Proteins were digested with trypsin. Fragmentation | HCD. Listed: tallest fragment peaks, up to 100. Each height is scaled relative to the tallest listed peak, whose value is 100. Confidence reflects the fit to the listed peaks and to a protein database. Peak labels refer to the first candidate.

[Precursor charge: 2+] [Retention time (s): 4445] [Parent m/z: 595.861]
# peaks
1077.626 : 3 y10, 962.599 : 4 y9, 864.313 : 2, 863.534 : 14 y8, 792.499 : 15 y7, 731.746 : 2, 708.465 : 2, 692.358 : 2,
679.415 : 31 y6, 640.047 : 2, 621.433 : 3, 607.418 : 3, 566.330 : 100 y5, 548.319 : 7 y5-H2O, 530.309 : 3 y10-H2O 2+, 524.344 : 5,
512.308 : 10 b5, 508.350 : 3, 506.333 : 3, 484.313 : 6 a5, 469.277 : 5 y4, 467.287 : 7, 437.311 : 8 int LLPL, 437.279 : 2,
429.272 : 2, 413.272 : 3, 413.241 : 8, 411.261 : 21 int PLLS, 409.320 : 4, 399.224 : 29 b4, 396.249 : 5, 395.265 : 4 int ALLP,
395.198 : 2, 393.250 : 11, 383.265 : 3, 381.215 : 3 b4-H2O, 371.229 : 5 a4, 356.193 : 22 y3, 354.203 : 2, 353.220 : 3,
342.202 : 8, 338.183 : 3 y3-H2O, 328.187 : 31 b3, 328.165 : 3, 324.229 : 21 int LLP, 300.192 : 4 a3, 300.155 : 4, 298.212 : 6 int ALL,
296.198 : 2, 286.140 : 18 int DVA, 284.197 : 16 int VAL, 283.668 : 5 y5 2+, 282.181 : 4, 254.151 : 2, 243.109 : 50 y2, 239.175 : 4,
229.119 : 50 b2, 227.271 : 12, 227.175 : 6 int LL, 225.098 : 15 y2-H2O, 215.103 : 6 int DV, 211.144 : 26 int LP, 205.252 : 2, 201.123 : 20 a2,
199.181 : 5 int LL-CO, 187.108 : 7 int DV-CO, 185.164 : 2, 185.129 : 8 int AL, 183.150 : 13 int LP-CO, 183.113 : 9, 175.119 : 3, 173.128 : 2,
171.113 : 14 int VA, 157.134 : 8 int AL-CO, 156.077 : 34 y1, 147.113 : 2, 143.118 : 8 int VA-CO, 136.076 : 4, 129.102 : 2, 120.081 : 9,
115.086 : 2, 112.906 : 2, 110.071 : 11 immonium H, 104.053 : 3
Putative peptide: LDVALLPLLSH
How sure: 70%
Competing matches: LDVALIPLLSH (prob. 25%)
The I/L forms fit the peaks equally well.
Precursor neutral mass: 1189.707 Da